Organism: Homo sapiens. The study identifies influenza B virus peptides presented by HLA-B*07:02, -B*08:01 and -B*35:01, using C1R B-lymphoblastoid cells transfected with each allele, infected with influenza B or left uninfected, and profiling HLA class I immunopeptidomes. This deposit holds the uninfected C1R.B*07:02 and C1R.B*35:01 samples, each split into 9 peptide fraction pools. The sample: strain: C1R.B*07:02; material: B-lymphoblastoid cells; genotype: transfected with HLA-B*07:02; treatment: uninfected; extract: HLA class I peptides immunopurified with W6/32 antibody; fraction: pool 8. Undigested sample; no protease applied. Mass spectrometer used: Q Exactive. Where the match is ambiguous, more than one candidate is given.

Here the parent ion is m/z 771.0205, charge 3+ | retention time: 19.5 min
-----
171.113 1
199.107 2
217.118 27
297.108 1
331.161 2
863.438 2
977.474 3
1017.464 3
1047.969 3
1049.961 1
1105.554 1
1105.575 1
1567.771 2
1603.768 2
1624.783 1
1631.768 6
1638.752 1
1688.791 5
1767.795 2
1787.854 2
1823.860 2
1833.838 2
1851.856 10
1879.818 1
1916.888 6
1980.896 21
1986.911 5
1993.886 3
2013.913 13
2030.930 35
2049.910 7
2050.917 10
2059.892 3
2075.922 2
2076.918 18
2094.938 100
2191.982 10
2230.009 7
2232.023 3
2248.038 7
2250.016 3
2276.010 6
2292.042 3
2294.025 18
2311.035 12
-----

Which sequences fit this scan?
TPEERHLNKM(ox)QNHGYENPT
How sure: confident
Alternative assignments: none found

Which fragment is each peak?
  217.118 y2
  331.161 y3
  199.107 b2
  863.438 b7
  977.474 b8
  1105.575 b9
  1631.768 b13
  1688.791 b14
  1851.856 b15
  1980.896 b16
  2094.938 b17
  1047.969 b17^2+
  2191.982 b18
  1567.771 b13-CH4SO
  1624.783 b14-CH4SO
  1787.854 b15-CH4SO
  1833.838 b15-H2O
  1916.888 b16-CH4SO
  2030.930 b17-CH4SO
  2076.918 b17-H2O
  171.113 a2
  1603.768 a13
  1823.860 a15
  2311.035 precursor

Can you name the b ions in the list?
b2, b7, b8, b9, b13, b14, b15, b16, b17 and b18.

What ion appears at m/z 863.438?
m/z 863.438: b7, the first 7 residues (TPEERHL), charge 1+.